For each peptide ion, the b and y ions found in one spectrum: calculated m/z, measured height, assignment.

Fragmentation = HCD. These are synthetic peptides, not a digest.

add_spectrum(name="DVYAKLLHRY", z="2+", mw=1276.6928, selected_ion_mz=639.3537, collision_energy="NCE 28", mz=[182.081, 215.103, 338.182, 378.166, 415.256, 449.203, 450.774, 475.241, 532.306, 548.817, 577.298, 581.840, 588.325, 690.382, 701.409, 803.466, 829.504, 900.541, 940.525, 1063.605], ab=[6, 28, 17, 45, 18, 22, 30, 38, 100, 30, 5, 28, 60, 22, 93, 10, 61, 54, 7, 35], assignment=["y1", "b2", "y2", "b3", "y6²⁺", "b4", "y7²⁺", "y3", "y8²⁺", "b9²⁺", "b5", "y9²⁺", "y4", "b6", "y5", "b7", "y6", "y7", "b8", "y8"])

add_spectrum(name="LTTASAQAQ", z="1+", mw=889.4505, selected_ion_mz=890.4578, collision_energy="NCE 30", mz=[147.076, 215.139, 218.114, 346.172, 387.224, 474.256, 504.241, 545.293, 673.352, 676.326, 744.389], ab=[100, 18, 89, 65, 45, 32, 27, 35, 64, 23, 63], assignment=["y1", "b2", "y2", "y3", "b4", "b5", "y5", "b6", "b7", "y7", "b8"])

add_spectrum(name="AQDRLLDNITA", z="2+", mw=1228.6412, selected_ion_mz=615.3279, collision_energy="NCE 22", mz=[191.103, 200.103, 304.187, 418.230, 463.738, 471.231, 520.280, 533.257, 570.804, 584.315, 697.399, 812.426, 926.469, 1030.553, 1039.553], ab=[88, 3, 4, 2, 30, 1, 56, 3, 100, 3, 10, 7, 24, 2, 57], assignment=["y2", "b2", "y3", "y4", "b8²⁺", "b4", "b9²⁺", "y5", "b10²⁺", "b5", "b6", "b7", "b8", "y9", "b9"])

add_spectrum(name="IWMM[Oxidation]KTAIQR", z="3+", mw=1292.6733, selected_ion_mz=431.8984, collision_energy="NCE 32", mz=[175.119, 208.634, 300.171, 303.178, 358.724, 416.262, 432.242, 487.299, 497.762, 588.346, 590.802, 716.441, 863.477, 994.517], ab=[35, 1, 14, 21, 13, 26, 61, 55, 39, 100, 24, 73, 16, 4], assignment=["y1", "y3²⁺", "b2", "y2", "y6²⁺", "y3", "y7²⁺", "y4", "y8²⁺", "y5", "y9²⁺", "y6", "y7", "y8"])

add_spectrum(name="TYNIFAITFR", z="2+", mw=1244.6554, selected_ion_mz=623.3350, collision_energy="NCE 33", mz=[175.119, 265.118, 322.187, 379.161, 423.235, 492.245, 536.319, 607.356, 754.425, 867.509, 981.552, 1144.615], ab=[6, 36, 4, 37, 11, 6, 15, 40, 100, 26, 65, 1], assignment=["y1", "b2", "y2", "b3", "y3", "b4", "y4", "y5", "y6", "y7", "y8", "y9"])

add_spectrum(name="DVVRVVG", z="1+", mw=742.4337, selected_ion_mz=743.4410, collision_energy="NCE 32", mz=[215.103, 314.171, 430.277, 470.272, 529.346, 569.341, 628.414, 668.409], ab=[34, 22, 12, 55, 11, 19, 100, 26], assignment=["b2", "b3", "y4", "b4", "y5", "b5", "y6", "b6"])

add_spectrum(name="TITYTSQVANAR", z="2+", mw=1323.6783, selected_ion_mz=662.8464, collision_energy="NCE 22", mz=[175.119, 215.139, 246.156, 316.187, 360.199, 423.725, 431.236, 479.250, 505.257, 530.305, 555.781, 580.298, 612.323, 658.363, 667.330, 745.395, 795.388, 846.443, 894.457, 965.494, 1009.506, 1079.537, 1110.554, 1150.574], ab=[6, 69, 11, 36, 19, 4, 37, 7, 5, 27, 76, 10, 3, 21, 3, 57, 5, 74, 7, 4, 44, 2, 100, 1], assignment=["y1", "b2", "y2", "b3", "y3", "y8²⁺", "y4", "b4", "y9²⁺", "y5", "y10²⁺", "b5", "y11²⁺", "y6", "b6", "y7", "b7", "y8", "b8", "b9", "y9", "b10", "y10", "b11"])